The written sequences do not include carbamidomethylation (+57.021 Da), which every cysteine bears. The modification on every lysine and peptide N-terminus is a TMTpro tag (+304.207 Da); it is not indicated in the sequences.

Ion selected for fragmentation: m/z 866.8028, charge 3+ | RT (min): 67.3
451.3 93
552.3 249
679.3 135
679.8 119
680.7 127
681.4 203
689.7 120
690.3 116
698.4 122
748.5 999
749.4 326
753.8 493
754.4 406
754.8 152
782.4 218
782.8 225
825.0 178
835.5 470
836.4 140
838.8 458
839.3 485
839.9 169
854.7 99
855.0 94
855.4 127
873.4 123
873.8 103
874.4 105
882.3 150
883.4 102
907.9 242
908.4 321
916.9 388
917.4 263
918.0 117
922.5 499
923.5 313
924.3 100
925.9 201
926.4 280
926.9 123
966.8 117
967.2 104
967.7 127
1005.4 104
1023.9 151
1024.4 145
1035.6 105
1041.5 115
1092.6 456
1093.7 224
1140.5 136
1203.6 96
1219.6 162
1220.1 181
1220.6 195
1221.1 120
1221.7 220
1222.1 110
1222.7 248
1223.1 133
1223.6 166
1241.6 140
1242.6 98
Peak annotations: y1 +K at 451.3 | y2 +T at 552.3 | y4 +PV at 748.5 | y5 +S at 835.5 | y6 +S at 922.5 | y7 +L at 1035.6 | y8 +G at 1092.6 | y9 +Q at 1220.6 | y10++ +H at 679.3 | b3 +NVY at 681.4 | b7 at 1140.5 | b8 +T at 1241.6 | b9++ +H at 689.7 | b10++ +Q at 753.8 | b11++ +G at 782.8 | b12++ +L at 839.3 | b13++ +S at 882.3 | b14++ +S at 926.4 | b13-H2O++ at 873.4 | b14-H2O++ at 916.9 | b6-NH3 or b16++ at 1024.4 | y4 M+1 at 749.4 | y5 M+1 at 836.4 | y6 M+1 at 923.5 | y8 M+1 at 1093.7 | b8 M+1 at 1242.6
Proposed peptides:
#1 NVYACEVTHQGLSSPVTK (secure, 99%)
PTMs: only the fixed ones
Error: +3.7 ppm
Intensity explained: 54%
Backbone bonds with an ion: 11 of 17
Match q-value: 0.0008

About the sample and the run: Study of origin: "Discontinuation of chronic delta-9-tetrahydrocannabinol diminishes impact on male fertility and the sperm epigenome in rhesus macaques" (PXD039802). Species of origin: Macaca mulatta. Sample conditions: run type: fraction series; material: seminal fluid; mixed conditions: pre-THC, moderate THC, heavy THC and post-discontinuation samples plus pooled reference. The proteins underwent trypsin digestion. These spectra were measured on Orbitrap Fusion. Fragment tolerance: 0.5 m/z.